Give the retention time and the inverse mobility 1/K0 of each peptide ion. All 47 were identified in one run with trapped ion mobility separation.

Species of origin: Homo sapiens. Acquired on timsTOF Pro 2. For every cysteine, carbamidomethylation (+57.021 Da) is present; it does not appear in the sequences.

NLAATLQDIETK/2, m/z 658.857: 67.2 min, 1/K0 0.976
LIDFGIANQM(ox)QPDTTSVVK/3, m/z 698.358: 74.4 min, 1/K0 0.908
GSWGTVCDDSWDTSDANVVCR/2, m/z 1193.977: 70.7 min, 1/K0 1.259
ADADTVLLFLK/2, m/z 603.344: 87.9 min, 1/K0 0.952
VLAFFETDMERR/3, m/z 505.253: 68.4 min, 1/K0 0.818
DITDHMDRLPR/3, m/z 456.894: 46.5 min, 1/K0 0.804
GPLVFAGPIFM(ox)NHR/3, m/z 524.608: 73.8 min, 1/K0 0.823
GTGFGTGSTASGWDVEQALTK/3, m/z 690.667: 76.3 min, 1/K0 0.958
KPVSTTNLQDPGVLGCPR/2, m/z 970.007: 53.3 min, 1/K0 1.147
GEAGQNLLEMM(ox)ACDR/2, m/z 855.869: 58.8 min, 1/K0 1.077
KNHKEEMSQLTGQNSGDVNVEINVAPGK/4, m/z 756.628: 54.7 min, 1/K0 0.986
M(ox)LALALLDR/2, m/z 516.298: 73.6 min, 1/K0 0.884
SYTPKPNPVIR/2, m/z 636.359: 37.4 min, 1/K0 0.957
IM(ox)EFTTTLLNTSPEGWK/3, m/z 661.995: 83.1 min, 1/K0 0.900
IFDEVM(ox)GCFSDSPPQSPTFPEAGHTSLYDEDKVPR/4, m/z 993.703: 77.2 min, 1/K0 1.067
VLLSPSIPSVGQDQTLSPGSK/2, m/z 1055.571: 76.3 min, 1/K0 1.229
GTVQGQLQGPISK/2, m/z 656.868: 43.6 min, 1/K0 0.976
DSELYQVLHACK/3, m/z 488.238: 61.0 min, 1/K0 0.817
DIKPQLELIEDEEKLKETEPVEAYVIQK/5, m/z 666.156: 82.3 min, 1/K0 0.933
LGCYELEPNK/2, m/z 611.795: 48.0 min, 1/K0 0.931
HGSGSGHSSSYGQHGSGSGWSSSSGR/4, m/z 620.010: 24.4 min, 1/K0 0.859
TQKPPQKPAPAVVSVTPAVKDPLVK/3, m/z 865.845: 56.7 min, 1/K0 1.141
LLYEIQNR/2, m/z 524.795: 52.5 min, 1/K0 0.895
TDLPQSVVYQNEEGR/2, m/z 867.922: 56.2 min, 1/K0 1.096
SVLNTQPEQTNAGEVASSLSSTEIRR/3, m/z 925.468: 65.7 min, 1/K0 1.142
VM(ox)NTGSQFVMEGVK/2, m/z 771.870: 55.6 min, 1/K0 1.051
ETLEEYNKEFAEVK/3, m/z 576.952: 58.0 min, 1/K0 0.898
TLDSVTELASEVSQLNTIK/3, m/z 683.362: 94.4 min, 1/K0 0.979
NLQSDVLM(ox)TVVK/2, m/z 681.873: 70.9 min, 1/K0 1.025
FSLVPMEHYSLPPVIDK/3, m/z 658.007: 85.9 min, 1/K0 0.882
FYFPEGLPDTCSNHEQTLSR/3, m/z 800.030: 71.2 min, 1/K0 0.960
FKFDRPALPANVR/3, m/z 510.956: 57.1 min, 1/K0 0.897
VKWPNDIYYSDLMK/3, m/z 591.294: 74.9 min, 1/K0 0.874
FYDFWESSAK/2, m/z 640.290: 72.3 min, 1/K0 0.963
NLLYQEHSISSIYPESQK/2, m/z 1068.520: 64.5 min, 1/K0 1.246
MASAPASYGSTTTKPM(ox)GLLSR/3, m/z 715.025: 53.5 min, 1/K0 0.931
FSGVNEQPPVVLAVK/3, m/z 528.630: 70.7 min, 1/K0 0.852
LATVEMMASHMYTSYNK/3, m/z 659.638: 68.0 min, 1/K0 0.936
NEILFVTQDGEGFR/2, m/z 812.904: 75.5 min, 1/K0 1.062
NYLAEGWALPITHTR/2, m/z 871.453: 75.4 min, 1/K0 1.139
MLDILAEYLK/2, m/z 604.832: 93.7 min, 1/K0 0.953
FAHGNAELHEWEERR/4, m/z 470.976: 37.3 min, 1/K0 0.798
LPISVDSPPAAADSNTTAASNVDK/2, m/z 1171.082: 61.8 min, 1/K0 1.320
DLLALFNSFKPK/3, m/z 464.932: 96.9 min, 1/K0 0.818
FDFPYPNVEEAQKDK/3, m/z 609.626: 67.1 min, 1/K0 0.914
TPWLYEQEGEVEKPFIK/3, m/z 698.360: 74.0 min, 1/K0 0.994
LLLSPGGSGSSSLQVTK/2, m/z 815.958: 63.2 min, 1/K0 1.091